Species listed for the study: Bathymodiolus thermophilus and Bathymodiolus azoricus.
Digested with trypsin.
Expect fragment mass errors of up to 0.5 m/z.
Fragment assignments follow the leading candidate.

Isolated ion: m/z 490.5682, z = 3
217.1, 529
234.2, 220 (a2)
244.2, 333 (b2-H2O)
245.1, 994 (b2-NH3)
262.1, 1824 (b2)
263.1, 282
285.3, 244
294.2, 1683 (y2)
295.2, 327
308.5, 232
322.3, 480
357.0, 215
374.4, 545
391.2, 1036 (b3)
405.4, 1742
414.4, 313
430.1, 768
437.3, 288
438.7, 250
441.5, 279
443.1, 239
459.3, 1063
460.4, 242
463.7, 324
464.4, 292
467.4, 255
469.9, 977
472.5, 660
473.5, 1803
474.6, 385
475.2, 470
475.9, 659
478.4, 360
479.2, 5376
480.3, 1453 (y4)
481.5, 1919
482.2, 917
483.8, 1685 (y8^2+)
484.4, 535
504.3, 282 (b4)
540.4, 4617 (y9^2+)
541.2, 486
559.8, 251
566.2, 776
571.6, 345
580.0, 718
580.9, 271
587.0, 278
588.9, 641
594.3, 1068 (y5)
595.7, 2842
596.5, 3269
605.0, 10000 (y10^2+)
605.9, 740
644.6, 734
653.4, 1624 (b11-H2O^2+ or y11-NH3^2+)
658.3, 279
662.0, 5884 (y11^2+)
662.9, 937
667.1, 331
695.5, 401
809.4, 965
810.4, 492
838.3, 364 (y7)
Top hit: FNELKDENGEFK [0.99]
Theoretical neutral mass: 1468.6834 Da; Precursor error: -0.4 ppm; Explained intensity: 47%; Cleavages seen: 8 of 11; Observed mass: 1468.683 Da; Order taken from the database: D6-E7, G9-E10, F11-K12